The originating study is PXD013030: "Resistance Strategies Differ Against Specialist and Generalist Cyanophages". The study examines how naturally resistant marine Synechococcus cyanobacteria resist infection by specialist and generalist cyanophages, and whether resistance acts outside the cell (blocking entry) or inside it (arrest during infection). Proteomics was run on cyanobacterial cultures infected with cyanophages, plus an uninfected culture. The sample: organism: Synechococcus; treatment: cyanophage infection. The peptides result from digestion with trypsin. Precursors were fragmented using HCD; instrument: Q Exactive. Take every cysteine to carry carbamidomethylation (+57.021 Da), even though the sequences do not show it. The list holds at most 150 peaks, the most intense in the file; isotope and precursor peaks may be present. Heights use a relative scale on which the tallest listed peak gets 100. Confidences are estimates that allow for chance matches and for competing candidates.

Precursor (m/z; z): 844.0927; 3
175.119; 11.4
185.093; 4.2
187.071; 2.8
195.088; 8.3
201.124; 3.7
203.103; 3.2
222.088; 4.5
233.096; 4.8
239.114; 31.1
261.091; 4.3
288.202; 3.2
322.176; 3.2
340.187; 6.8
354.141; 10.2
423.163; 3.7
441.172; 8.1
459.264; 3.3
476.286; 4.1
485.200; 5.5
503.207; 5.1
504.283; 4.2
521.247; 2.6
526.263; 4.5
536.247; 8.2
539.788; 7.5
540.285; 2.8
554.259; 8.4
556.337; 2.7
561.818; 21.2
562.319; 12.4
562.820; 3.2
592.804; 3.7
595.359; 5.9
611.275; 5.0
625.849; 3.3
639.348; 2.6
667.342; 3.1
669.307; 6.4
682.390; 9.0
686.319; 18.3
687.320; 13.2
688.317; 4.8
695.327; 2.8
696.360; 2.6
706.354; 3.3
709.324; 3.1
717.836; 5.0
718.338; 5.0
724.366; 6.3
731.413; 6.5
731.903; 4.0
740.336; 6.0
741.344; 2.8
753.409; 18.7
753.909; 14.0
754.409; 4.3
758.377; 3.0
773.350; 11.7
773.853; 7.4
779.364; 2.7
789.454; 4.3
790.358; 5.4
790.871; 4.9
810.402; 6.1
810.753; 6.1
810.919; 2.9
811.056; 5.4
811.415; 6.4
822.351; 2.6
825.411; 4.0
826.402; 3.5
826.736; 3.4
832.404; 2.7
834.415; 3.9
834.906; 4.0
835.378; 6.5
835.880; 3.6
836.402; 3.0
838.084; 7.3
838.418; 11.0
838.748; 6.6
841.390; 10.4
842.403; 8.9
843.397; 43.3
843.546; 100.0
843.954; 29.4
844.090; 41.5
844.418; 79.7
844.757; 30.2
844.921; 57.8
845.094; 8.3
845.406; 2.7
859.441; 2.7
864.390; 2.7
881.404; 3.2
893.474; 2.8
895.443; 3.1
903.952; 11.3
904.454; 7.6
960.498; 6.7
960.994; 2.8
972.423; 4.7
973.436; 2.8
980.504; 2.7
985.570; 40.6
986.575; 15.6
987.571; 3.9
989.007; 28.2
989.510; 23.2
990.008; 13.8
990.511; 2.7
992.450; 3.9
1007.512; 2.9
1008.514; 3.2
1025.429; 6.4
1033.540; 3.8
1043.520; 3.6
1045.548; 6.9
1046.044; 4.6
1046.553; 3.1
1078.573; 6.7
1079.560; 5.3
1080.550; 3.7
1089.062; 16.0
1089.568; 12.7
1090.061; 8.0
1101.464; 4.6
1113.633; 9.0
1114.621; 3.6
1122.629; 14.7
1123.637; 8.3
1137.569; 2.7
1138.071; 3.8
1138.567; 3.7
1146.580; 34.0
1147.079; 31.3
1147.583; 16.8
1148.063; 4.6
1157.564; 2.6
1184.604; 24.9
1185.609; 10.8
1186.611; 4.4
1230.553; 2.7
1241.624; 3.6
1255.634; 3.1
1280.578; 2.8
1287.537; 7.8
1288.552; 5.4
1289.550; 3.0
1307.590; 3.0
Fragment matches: y1 175.119; y2 288.202; y7 789.454; y9 985.570; y10 1113.633; y11 2+ 625.849; y14 2+ 753.409; y15 2+ 810.919; y17 2+ 903.952; y18 2+ 960.498; y19 2+ 989.007; y20 2+ 1045.548; y21 2+ 1089.062; y22 2+ 1146.580; y23 3+ 810.402; b2 239.114; b3 354.141; b4 441.172; b5 554.259; b6 611.275; b7 724.366; b13 1280.578; b14 2+ 709.324; b15 2+ 773.350; y17-NH3 2+ 895.443; y19-NH3 2+ 980.504; y21-NH3 2+ 1080.550; y22-H2O 2+ 1137.569; b4-H2O 423.163; b5-H2O 536.247; b7-H2O 706.354; a5 526.263; p-H2O 3+ 838.084; p 3+ 844.090; int(GE) 187.071; int(SI) 201.124; y14 2+ isotope 753.909; y14 2+ 2nd isotope 754.409; b15 2+ isotope 773.853; p-H2O 3+ isotope 838.418; p-H2O 3+ 2nd isotope 838.748; p 3+ isotope 844.418; p 3+ 2nd isotope 844.757; p 3+ 3rd isotope 845.094; y17 2+ isotope 904.454; y18 2+ isotope 960.994; y9 isotope 986.575; y9 2nd isotope 987.571; y19 2+ isotope 989.510; y19 2+ 2nd isotope 990.008; y19 2+ 3rd isotope 990.511; y20 2+ isotope 1046.044; y20 2+ 2nd isotope 1046.553; y21 2+ isotope 1089.568; y21 2+ 2nd isotope 1090.061; y22-H2O 2+ isotope 1138.071; y22-H2O 2+ 2nd isotope 1138.567; y22 2+ isotope 1147.079; y22 2+ 2nd isotope 1147.583
Matches: {"THDSIGLGEDGPTHQPVETIASLR": 0.99}
Chemical formula: C107H172N32O39
Theoretical neutral mass: 2529.2459 Da
Mass error: +4.1 ppm
Bond coverage: 15 of 23